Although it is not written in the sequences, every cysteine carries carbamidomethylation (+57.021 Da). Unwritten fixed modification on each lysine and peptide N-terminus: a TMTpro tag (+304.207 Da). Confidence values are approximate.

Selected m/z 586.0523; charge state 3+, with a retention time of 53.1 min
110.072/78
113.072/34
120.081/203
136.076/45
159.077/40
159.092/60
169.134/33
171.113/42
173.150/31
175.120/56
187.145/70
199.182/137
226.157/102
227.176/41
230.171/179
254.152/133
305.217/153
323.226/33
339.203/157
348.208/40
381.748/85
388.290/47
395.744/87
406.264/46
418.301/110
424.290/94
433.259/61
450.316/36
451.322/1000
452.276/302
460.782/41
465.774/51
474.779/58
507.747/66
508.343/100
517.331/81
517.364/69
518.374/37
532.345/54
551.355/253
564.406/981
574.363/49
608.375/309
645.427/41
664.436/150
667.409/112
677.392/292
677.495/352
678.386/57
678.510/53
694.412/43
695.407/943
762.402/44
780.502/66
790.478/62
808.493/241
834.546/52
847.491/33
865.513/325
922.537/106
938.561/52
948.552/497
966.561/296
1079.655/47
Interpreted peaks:
imm F 120.081
internal GT 159.077
internal LG 171.113
internal II-CO 199.182
internal II 227.176
intact tag 305.217
a1 424.290
y1 451.322
b2 551.355
y2 564.406
b3 608.375
a4 667.409
b4-H2O 677.392
y3 677.495
b4 695.407
a5 780.502
b5-H2O 790.478
b5 808.493
b6 865.513
a7 938.561
b7-H2O 948.552
b7 966.561
b8 1079.655
Best candidate: FVGSLGTIIIK
ID confidence: 0.90
Chemical formula: C71[13C]14H144N14[15N]4O20 | Error: +11.1 ppm | Intensity explained: 68% | Bond coverage: 9 of 10 | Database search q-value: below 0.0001 | Precursor neutral mass: 1755.135 Da | Order not shown by the fragments: F1-V2

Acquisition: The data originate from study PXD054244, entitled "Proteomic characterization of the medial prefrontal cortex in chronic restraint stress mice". Biological source: Mus musculus. Conditions of this sample: material: medial prefrontal cortex. The digesting enzyme was trypsin. Acquisition was done on Orbitrap Fusion Lumos.